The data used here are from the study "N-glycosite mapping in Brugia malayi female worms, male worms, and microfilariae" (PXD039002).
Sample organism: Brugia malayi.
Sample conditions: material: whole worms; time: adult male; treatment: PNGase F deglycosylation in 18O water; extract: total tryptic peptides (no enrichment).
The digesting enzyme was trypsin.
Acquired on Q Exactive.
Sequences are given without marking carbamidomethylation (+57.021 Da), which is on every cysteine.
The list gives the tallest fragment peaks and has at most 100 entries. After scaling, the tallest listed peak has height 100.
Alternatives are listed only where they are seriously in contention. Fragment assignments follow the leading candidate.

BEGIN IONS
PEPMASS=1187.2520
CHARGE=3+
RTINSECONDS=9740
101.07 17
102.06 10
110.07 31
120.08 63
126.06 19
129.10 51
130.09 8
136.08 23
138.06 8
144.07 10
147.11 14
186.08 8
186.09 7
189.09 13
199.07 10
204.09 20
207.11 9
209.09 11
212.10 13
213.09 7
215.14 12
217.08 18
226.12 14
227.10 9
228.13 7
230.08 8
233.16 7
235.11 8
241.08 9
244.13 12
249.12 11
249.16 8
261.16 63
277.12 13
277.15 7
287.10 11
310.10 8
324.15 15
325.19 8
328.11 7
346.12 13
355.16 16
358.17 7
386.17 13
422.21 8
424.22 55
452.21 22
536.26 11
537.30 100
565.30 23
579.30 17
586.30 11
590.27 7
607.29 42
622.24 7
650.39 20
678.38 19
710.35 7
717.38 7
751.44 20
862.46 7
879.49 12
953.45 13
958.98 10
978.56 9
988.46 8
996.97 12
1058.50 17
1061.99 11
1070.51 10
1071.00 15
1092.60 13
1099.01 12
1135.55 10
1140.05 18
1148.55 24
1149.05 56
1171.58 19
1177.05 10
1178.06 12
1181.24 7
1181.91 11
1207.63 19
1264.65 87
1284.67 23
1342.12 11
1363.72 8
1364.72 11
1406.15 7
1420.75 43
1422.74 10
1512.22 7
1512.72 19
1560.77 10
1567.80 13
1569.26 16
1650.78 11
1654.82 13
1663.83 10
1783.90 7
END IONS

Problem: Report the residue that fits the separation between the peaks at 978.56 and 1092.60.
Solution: Gap: 114.04 | Match: asparagine (N) | Residue mass: 114.04

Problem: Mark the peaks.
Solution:
147.11 → y1
261.16 → y2
424.22 → y3
537.30 → y4
650.39 → y5
751.44 → y6
879.49 → y7
978.56 → y8
1092.60 → y9
1207.63 → y10
1264.65 → y11
1363.72 → y12
1420.75 → y13
1567.80 → y14
1654.82 → y15
1783.90 → y16
186.09 → b2
536.26 → b6
607.29 → b7
1058.50 → b11
1171.58 → b12
586.30 → b12++
1284.67 → b13
1560.77 → b15
953.45 → b18++
996.97 → b19++
1070.51 → b20++
1099.01 → b21++
1148.55 → b22++
1177.05 → b23++
1512.22 → b29++
129.10 → y1-H2O
130.09 → y1-NH3
244.13 → y2-NH3
862.46 → y7-NH3
590.27 → b7-NH3
988.46 → b19-NH3++
1061.99 → b20-NH3++
1140.05 → b22-NH3++
579.30 → a7
1181.24 → precursor-H2O+++
189.09 → internal ES-CO
199.07 → internal ES-H2O
207.11 → internal SF-CO
209.09 → internal PE-H2O
215.14 → internal TI
217.08 → internal ES
227.10 → internal PE
228.13 → internal VQ
230.08 → internal N[+0.9840]N
235.11 → internal SF
249.12 → internal FE-CO
249.16 → internal LY-CO
277.12 → internal FE
277.15 → internal LY
287.10 → internal GN[+0.9840]N
324.15 → internal PPE
328.11 → internal ESE-H2O
346.12 → internal ESE
355.16 → internal PEQ
386.17 → internal VGN[+0.9840]N
452.21 → internal PPEQ
565.30 → internal PPEQL
678.38 → internal PPEQLI
101.07 → imm Q
102.06 → imm E
110.07 → imm H
120.08 → imm F
136.08 → imm Y
1071.00 → b20++ iso1
1149.05 → b22++ iso1
1364.72 → y12 iso1
1512.72 → b29++ iso1

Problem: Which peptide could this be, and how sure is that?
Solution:
#1 GQGGVHAPPEQLIFESEESFGVGN[+0.9840]NVQTILYNK - 95%